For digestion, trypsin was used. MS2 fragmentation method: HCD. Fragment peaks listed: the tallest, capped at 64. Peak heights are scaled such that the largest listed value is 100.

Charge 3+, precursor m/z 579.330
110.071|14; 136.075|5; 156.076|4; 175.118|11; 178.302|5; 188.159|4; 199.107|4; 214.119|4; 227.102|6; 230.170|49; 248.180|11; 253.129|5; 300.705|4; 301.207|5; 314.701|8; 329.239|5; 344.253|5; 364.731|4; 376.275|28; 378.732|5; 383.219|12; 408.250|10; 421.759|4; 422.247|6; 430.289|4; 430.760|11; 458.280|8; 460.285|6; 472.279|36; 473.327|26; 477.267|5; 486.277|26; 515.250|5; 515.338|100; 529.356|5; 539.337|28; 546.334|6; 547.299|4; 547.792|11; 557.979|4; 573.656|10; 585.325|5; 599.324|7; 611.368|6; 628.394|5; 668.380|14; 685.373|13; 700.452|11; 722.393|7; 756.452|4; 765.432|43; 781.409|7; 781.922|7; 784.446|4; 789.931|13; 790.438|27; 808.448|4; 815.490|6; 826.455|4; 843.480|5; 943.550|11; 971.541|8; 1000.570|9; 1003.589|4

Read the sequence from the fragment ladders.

The neutral mass is 1734.968 Da for the 3+ precursor at m/z 579.330.

Start at 19.018 (water plus a proton) and follow the y series from the C-terminus:
y1 376.275: +357.257 = K(+229.16)
y2 539.337: +163.062 = Y
y3 668.380: +129.043 = E
y4 765.432: +97.052 = P
Remaining mass between the last y ion and MH+: 970.54 = an unresolved gap

b ions, from the N-terminus, starting at a proton (1.007):
b ion 628.394: +627.387 = an unresolved gap
b ion 756.452: +128.058 = Q
b ion 843.480: +87.028 = S
b ion 971.541: +128.061 = Q

These singly charged ions give only part of the sequence: [627.387]QSQPEYK(tmt).

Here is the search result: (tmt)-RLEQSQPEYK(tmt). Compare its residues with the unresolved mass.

627.387 Da is (tmt)-RLE, whose residues add up to 627.391.
Whole peptide: calculated 1734.967 Da, measured 1734.968.

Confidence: very strong, 99%
Ion assignments: {"136.075": "imm Y", "230.170": "tag ion", "314.701": "b3²⁺", "376.275": "y1", "378.732": "b4²⁺", "383.219": "y4²⁺", "422.247": "b5²⁺", "477.267": "b6-H2O²⁺", "486.277": "b6²⁺", "539.337": "y2", "573.656": "parent-NH3³⁺", "599.324": "b8²⁺", "611.368": "b3-NH3", "628.394": "b3", "668.380": "y3", "756.452": "b4", "765.432": "y4", "815.490": "a5", "826.455": "b5-NH3", "843.480": "b5", "943.550": "a6", "971.541": "b6"}